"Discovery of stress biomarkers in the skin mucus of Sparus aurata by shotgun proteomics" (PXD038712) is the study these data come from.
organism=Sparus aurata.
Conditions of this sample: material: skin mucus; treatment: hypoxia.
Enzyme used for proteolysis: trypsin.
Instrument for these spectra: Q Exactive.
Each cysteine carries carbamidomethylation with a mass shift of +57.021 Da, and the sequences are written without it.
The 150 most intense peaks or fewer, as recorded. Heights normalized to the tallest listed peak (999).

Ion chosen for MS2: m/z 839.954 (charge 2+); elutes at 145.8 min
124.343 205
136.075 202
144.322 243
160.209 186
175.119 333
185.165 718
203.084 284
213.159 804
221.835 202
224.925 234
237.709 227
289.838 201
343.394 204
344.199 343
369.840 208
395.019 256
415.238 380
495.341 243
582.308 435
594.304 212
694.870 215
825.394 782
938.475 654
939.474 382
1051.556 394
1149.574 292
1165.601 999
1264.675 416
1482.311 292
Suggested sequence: VIMAVNILQDMLYR, almost certain
Chemical formula: C75H127N19O20S2
Matched intensity: 68%
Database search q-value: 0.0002
Protein: Proteasome subunit beta (LOC115579010, A0A671XE49)
Precursor neutral mass: 1677.893 Da
Peaks accounted for: 136.075 immonium Y, 175.119 y1, 185.165 a2, 203.084 MA internal, 213.159 b2, 344.199 b3, 415.238 b4, 582.308 y4, 825.394 y6, 938.475 y7, 939.474 y7 13C, 1051.556 y8, 1165.601 y9, 1264.675 y10